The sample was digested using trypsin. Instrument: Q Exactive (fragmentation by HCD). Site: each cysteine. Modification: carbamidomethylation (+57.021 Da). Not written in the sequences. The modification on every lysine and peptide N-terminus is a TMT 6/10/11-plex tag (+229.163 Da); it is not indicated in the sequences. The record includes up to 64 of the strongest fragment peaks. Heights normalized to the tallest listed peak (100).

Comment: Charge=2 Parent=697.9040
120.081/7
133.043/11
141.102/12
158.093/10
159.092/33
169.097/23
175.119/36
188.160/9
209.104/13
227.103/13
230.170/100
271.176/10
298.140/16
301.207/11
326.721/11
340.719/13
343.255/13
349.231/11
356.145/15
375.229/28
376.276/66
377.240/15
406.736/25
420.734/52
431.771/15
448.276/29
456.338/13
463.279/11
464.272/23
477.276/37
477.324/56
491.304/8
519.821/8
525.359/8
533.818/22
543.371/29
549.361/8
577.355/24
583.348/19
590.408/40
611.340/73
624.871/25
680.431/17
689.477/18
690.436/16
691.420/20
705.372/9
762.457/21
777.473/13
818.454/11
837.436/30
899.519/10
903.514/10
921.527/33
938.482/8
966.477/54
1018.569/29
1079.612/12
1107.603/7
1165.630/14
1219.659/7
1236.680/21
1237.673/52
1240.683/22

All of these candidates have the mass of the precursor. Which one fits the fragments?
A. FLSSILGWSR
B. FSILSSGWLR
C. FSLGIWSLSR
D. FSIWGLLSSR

B; FSILSSGWLR. Matching the b and y ions to the spectrum gives 6 for A, 11 for B, 7 for C and 6 for D.

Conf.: secure
Annotated peaks: {"y1+": 175.119, "y6+": 705.372, "y7+": 818.454, "y9+": 1018.569, "b1+": 377.240, "b2+": 464.272, "b3+": 577.355, "b4+": 690.436, "b5+": 777.473, "b7+": 921.527, "b8+": 1107.603, "y1-NH3+": 158.093, "y2-NH3+": 271.176, "b7-H2O+": 903.514, "a3+": 549.361, "a8+": 1079.612, "Imm-F": 120.081, "Imm-W": 159.092, "whole tag": 230.170}